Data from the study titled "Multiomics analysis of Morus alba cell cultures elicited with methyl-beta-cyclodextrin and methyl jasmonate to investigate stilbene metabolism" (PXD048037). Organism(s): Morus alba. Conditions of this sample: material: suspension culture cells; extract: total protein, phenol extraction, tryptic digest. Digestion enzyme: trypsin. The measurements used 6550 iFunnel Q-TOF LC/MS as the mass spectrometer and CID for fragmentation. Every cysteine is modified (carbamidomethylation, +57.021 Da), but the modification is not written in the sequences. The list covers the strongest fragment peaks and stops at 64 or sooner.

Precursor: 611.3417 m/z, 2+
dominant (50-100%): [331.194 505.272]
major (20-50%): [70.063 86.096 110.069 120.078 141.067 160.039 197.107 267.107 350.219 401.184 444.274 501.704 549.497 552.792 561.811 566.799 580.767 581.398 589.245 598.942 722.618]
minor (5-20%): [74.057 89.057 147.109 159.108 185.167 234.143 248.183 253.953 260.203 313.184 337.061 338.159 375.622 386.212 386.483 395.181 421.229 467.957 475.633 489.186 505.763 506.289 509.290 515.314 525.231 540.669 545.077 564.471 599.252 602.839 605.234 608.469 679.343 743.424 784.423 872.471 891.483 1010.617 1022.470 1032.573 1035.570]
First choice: VLHELDALPSK
Estimated probability: 0.90
Lower-ranked matches: n/a
PTMs: none
Chemical formula: C55H92N14O17
Calculated mass: 1220.6765 Da
Error: -6.2 ppm
Intensity explained: 38%
Bond coverage: 8 of 10
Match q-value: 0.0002
From protein: Glutamate decarboxylase (L484_007798, W9REF8)
Protein positions: 303-313
Residues the ladder does not order: L5-D6, S10-K11
Fragment annotation:
P immonium	70.06
L/I immonium	86.10
H immonium	110.07
a2	185.17
y2	234.14
y3-H2O	313.18
y3	331.19
b3	350.22
y4	444.27
y9 2+	505.27
y5	515.31
y10-H2O 2+	552.79
y10 2+	561.81
precursor-NH3 2+	602.84
y7	743.42
y8	872.47
b8	891.48